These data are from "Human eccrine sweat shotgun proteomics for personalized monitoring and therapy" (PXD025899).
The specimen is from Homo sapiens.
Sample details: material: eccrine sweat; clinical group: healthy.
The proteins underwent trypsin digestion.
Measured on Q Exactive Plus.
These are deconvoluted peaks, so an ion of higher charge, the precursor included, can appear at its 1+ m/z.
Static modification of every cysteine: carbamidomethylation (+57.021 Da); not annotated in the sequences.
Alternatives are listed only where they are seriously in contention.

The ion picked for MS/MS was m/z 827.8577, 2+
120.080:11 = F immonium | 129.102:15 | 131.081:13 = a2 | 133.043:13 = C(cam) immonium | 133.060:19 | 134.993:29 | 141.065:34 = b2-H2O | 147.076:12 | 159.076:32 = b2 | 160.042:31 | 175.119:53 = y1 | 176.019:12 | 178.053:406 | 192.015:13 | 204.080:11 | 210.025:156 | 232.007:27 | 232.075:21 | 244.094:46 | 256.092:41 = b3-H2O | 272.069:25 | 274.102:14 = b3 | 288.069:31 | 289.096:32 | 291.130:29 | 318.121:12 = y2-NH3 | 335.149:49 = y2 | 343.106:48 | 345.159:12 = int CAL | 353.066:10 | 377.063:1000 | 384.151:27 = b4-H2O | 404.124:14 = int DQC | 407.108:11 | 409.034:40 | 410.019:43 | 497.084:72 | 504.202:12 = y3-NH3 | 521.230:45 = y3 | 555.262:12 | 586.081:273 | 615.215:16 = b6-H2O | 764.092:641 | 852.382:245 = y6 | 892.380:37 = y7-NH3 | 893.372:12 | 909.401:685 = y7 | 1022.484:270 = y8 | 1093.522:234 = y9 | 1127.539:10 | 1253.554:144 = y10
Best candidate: GTDQCALGPSFWCR
Chance of being right: 99%
Also possible: none
Modified residues: only the fixed ones | Elemental formula: C70H103N21O22S2 | Calculated mass: 1653.7028 Da | Error: -1.2 ppm | Share of listed intensity explained: 39% | Cleavages seen: 10 of 13 | Protein: Proactivator polypeptide-like 1 (PSAPL1, Q6NUJ1) | Residues: 478-491 | Species: Homo sapiens | Order not fixed by the main ion series: G1-T2, P9-F11